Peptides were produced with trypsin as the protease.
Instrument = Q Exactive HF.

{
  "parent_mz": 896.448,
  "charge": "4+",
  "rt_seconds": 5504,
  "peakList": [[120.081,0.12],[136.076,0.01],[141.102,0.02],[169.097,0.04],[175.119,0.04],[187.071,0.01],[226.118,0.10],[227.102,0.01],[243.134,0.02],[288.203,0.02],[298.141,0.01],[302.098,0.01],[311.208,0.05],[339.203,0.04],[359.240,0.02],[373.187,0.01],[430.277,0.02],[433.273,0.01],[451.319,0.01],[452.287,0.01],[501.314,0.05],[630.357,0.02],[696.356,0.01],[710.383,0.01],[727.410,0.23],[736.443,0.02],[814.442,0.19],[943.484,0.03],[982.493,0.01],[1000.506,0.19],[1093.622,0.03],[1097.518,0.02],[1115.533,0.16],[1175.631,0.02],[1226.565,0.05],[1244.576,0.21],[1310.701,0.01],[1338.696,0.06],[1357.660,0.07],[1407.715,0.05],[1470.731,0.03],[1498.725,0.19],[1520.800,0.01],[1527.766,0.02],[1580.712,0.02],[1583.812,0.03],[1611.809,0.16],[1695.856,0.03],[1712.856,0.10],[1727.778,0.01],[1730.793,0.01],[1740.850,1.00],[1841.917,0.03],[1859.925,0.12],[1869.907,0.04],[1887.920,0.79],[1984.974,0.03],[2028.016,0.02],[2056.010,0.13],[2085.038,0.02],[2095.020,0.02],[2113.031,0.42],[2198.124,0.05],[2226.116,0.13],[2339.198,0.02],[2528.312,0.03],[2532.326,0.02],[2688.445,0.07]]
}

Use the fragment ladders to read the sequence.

The precursor ion (m/z 896.448, charge 4+) has a neutral mass of 3581.763 Da.

The y ladder begins at 19.018 (water plus a proton) and is read from the C-terminus:
y1 175.119: +156.101 = R
y2 288.203: +113.084 = L/I
y3 359.240: +71.037 = A
y4 430.277: +71.037 = A
y5 501.314: +71.037 = A
y6 630.357: +129.043 = E
y7 727.410: +97.053 = P
y8 814.442: +87.032 = S
y9 943.484: +129.042 = E
y10 1000.506: +57.022 = G
y11 1115.533: +115.027 = D
y12 1244.576: +129.043 = E
y13 1357.660: +113.084 = L/I
y14 1470.731: +113.071 = L/I
y15 1527.766: +57.035 = G
y17 1695.856: +168.090 = perhaps A + P (order unknown)
y 2085.038: +389.182 = an unread stretch
Interval from the last y ion to the full peptide (MH+): 1497.73 = an unread stretch

b ions, from the N-terminus, starting at a proton (1.007):
b1 433.273: +432.266 = Q with the terminal +304.21
b3 736.443: +303.170 = perhaps F + R (order unknown)
b 1175.631: +439.188 = an unread stretch
b 1338.696: +163.065 = Y
b 1498.725: +160.029 = C(+57.02)
b 1611.809: +113.084 = L/I
b 1740.850: +129.041 = E
b 1887.920: +147.070 = F
b 1984.974: +97.054 = P
b 2056.010: +71.036 = A
b 2113.031: +57.021 = G
b 2226.116: +113.085 = L/I
b 2339.198: +113.082 = L/I

These steps get as far as [TMTpro]-Q[gap 303.170][gap 439.188]YC[Carbamidomethyl]LEFPAGLLEDGESPEAAALR, leaving the gaps open. Any L could be I.

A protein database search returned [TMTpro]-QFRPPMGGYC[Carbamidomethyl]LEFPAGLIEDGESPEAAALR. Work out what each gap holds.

FR accounts for the 303.170 gap (calc. 303.170).
PPMGG accounts for the 439.188 gap (calc. 439.189).
Its calculated mass is 3581.761 Da, and the precursor gives 3581.763.

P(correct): 0.99
Explained peaks: 120.081 F immonium; 136.076 Y immonium; 141.102 int PA-28; 169.097 int PA; 175.119 y1; 187.071 int GE; 226.118 int PAG; 227.102 int PE; 243.134 int LE; 288.203 y2; 298.141 int PEA; 302.098 int EDG; 339.203 int PAGL; 359.240 y3; 373.187 int FPAG; 430.277 y4; 433.273 b1; 452.287 int PAGLI; 501.314 y5; 630.357 y6; 710.383 y7-17; 727.410 y7; 736.443 b3; 814.442 y8; 943.484 y9; 982.493 y10-18; 1000.506 y10; 1097.518 y11-18; 1115.533 y11; 1175.631 b8; 1226.565 y12-18; 1244.576 y12; 1310.701 a9; 1338.696 b9; 1357.660 y13; 1470.731 y14; 1498.725 b10; 1527.766 y15; 1583.812 a11; 1611.809 b11; 1695.856 y17; 1712.856 a12; 1740.850 b12; 1859.925 a13; 1869.907 b13-18; 1887.920 b13; 1984.974 b14; 2028.016 a15; 2056.010 b15; 2085.038 y20; 2095.020 b16-18; 2113.031 b16; 2198.124 a17; 2226.116 b17; 2339.198 b18